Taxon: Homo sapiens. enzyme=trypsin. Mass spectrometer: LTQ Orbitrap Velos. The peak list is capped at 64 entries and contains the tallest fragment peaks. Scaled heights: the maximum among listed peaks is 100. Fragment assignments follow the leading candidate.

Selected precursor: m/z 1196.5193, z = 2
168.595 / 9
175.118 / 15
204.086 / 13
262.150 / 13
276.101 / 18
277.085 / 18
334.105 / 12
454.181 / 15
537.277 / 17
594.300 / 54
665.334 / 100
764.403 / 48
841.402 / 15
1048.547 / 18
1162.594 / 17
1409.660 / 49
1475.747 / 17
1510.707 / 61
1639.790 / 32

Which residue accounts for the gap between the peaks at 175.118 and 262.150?
A gap of 87.032 fits serine (S), residue mass 87.032.

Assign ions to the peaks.
- y1, 175.118
- y2, 262.150
- b3, 276.101
- int. M(ox)E, 277.085
- int. GM(ox)E, 334.105
- y4, 537.277
- y5, 594.300
- y6, 665.334
- y7, 764.403
- y10, 1048.547
- y11, 1162.594
- y13, 1409.660
- y14, 1510.707

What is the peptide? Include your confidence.
AGM(ox)EWYQTC(cam)SNNGLVAGFQSR
ID confidence: 0.99

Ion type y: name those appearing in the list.
y1, y2, y4, y5, y6, y7, y10, y11, y13 and y14.

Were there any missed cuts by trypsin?
Zero missed sites.

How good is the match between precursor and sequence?
Since the calculated m/z is 1196.5259, the error works out to -5.5 ppm.